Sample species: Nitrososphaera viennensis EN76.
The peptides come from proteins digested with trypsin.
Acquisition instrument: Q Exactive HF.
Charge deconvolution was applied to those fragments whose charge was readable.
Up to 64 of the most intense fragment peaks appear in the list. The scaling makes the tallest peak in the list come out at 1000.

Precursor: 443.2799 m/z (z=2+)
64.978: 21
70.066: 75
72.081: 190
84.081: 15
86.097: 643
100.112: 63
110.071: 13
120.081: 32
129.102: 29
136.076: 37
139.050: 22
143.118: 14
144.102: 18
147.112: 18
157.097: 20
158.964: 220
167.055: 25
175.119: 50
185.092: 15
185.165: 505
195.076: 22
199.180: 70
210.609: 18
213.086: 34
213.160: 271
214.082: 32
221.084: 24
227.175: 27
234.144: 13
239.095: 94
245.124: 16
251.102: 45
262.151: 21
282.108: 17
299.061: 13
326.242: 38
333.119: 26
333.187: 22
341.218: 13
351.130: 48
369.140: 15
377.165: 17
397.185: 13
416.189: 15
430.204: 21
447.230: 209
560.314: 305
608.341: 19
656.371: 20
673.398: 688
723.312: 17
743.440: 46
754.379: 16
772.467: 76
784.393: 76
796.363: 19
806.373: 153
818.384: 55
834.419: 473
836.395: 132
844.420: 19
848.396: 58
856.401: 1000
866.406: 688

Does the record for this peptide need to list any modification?
No, there is none to report.

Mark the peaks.
175.119  y1 +R
262.151  y2 +S
333.187  y3 +A
447.230  y4 +N
560.314  y5 +L
673.398  y6 +L
772.467  y7 +V
213.160  b2 +LV
326.242  b3 +L
245.124  y2-NH3
430.204  y4-NH3
656.371  y6-NH3
185.165  a2
199.180  int. LL-CO
227.175  int. LL
341.218  int. LLN
72.081  V immonium
86.097  L/I immonium

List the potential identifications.
1) LVLLNASR [very strong]

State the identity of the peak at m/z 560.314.
m/z 560.314, ion y5, the last 5 residues (LNASR), charge 1+.